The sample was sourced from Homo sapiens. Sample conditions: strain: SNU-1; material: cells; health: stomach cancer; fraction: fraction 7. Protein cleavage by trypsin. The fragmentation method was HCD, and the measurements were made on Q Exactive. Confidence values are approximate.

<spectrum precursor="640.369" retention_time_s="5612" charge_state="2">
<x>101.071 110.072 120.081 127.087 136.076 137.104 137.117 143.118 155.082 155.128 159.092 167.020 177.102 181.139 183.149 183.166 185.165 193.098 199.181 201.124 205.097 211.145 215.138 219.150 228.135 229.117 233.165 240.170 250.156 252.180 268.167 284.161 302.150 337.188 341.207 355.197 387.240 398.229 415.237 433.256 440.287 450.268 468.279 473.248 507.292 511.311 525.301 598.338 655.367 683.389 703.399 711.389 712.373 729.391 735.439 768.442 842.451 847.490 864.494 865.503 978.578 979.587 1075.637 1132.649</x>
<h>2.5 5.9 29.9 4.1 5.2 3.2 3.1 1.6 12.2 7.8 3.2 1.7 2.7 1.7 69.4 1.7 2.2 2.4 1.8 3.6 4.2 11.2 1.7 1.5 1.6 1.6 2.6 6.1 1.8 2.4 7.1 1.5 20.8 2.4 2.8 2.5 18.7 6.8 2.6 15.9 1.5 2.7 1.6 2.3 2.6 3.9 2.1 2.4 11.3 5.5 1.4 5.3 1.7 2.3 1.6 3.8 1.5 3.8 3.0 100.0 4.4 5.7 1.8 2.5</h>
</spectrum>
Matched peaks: [(120.08, "Imm-F"), (127.09, "int. GP-CO"), (137.12, "y1-H2O"), (155.08, "int. GP"), (155.13, "y1"), (159.09, "Imm-W"), (177.10, "a2"), (183.15, "int. PI-CO"), (201.12, "int. SL"), (205.10, "b2"), (211.15, "int. PI"), (268.17, "int. GPI"), (302.15, "b3"), (341.21, "y2"), (355.20, "int. PLGS"), (387.24, "a4"), (398.23, "y3"), (415.24, "b4"), (433.26, "y8++"), (468.28, "int. PLGSL"), (511.31, "y4"), (525.30, "int. PLGSLG"), (598.34, "y5"), (655.37, "y6"), (768.44, "y7"), (847.49, "y8-H2O"), (864.49, "b9-H2O"), (865.50, "y8"), (978.58, "y9"), (1075.64, "y10"), (1132.65, "y11")]
Likeliest peptide: FGPIPLGSLGWK(+8.01) 99%
Theoretical neutral mass: 1278.7216 Da
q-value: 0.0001
Neutral mass: 1278.723 Da
Residues the ladder does not order: none